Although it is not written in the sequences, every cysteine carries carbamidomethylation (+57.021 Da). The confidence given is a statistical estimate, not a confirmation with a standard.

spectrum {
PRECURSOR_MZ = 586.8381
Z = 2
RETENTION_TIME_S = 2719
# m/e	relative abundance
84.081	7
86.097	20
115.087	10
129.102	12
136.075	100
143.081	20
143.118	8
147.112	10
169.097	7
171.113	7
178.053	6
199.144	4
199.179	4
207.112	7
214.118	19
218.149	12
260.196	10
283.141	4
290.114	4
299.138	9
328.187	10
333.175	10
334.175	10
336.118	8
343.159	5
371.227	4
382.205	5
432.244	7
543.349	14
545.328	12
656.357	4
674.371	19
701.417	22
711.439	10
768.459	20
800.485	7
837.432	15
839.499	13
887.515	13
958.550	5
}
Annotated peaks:
136.075: imm Y
768.459: y8
86.097: imm L/I
543.349: y5
839.499: y9
129.102: y1-H2O
334.175: b3
711.439: y7
147.112: y1
143.118: a2
169.097: internal PA
171.113: b2
84.081: imm K-NH3
Candidate: GLYAGPAPIVSK
Reliability: probable
PTMs: none; Formula: C55H89N13O15; Theoretical neutral mass: 1171.6601 Da; Mass error: +1.3 ppm; Matched intensity: 48%; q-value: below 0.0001; Protein match: Glycosyl transferase (RAM_01175, A0A9R0U5N7); Organism: Amycolatopsis mediterranei; Observed mass: 1171.662 Da; Order not fixed by the main ion series: G1-L2, P6-A7, P8-S11
Probable second peptide in the scan: GDYYELVDAK [z=2] - y2 218.149, y3 333.175, b3 336.118, y4 432.244, y5 545.328, y6 674.371, y7 837.432

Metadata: The sample originates from Amycolatopsis mediterranei S699. Experimental condition: material: cells. The digestion used trypsin. Instrument of acquisition: Q Exactive.